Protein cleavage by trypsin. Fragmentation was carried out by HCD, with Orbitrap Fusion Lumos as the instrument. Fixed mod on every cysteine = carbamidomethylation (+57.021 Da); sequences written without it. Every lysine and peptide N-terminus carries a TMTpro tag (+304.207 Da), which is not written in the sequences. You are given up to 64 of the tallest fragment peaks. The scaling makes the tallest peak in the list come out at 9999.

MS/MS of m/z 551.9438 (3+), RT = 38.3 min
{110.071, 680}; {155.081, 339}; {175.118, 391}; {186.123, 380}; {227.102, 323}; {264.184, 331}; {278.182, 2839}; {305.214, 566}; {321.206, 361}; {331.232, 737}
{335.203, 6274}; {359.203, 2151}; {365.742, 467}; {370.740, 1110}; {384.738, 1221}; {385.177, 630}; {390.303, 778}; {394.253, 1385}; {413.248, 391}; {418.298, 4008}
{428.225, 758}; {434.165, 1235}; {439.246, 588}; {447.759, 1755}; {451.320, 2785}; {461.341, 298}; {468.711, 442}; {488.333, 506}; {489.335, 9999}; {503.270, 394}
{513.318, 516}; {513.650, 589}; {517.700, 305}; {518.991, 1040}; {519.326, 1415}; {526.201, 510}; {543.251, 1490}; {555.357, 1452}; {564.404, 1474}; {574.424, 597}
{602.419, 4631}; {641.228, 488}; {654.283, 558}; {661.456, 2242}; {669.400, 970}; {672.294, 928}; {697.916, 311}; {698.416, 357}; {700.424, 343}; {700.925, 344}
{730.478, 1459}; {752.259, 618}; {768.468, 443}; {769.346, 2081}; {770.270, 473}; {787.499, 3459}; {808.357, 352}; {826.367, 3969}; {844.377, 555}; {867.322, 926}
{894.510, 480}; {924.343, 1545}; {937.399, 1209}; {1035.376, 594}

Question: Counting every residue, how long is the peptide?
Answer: The peptide has 12 residues.

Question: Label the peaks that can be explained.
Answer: 175.118 y1, 359.203 y3, 526.201 y4, 641.228 y5, 770.270 y6, 867.322 y7, 434.165 y7(2+), 924.343 y8, 418.298 b1, 489.335 b2, 602.419 b3, 730.478 b4, 787.499 b5, 428.225 y4-98, 543.251 y5-98, 672.294 y6-98, 752.259 y6-18, 769.346 y7-98, 385.177 y7-98(2+), 826.367 y8-98, 1035.376 y9-17, 517.700 y9-18(2+), 390.303 a1, 461.341 a2, 574.424 a3, 155.081 int. GP, 227.102 int. PE, 305.214 cleaved tag

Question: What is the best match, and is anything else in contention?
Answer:
#1 LAIQGPEDS[Phospho]PSR (prob. 0.98)

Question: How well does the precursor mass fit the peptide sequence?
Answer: Taking 551.9438 as the calculated m/z, the error equals 0.0 ppm.

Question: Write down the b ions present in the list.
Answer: b1, b2, b3, b4 and b5.

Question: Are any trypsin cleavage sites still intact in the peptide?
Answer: None present.

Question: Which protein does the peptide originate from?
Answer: Myeloid leukemia factor 2 (MLF2, Q15773), residues 230 to 241.